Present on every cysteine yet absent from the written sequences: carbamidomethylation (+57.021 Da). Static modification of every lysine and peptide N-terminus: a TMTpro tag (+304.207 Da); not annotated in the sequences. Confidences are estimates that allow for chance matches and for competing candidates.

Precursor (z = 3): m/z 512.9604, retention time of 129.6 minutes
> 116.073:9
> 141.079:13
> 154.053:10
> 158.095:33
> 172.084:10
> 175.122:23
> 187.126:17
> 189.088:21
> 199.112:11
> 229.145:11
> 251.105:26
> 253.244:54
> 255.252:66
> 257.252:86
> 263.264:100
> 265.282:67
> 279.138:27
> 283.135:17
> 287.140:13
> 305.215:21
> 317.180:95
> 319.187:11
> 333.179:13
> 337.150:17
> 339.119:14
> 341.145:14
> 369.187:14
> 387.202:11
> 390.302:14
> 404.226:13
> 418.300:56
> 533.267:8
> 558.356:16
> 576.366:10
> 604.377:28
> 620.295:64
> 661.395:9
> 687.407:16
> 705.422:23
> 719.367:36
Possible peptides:
1) LWTLVSEQTR: 0.99
Elemental formula: C63[13C]7H114N16[15N]2O20
Monoisotopic mass: 1535.8632 Da
Precursor error: -2.5 ppm
Bonds covered: 8 of 9
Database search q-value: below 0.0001
Neutral mass: 1535.859 Da
Order taken from the database: Q8-T9
Peak annotations:
175.122,y(1)
404.226,y(3)
533.267,y(4)
620.295,y(5)
719.367,y(6)
418.300,b(1)
604.377,b(2)
705.422,b(3)
158.095,y(1)-NH3
387.202,y(3)-NH3
687.407,b(3)-H2O
390.302,a(1)
305.215,tag ion

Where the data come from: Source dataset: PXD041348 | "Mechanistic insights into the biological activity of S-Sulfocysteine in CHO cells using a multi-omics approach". Taxonomy: Cricetulus griseus. Enzymatic digestion was performed using trypsin. Instrument = timsTOF Pro.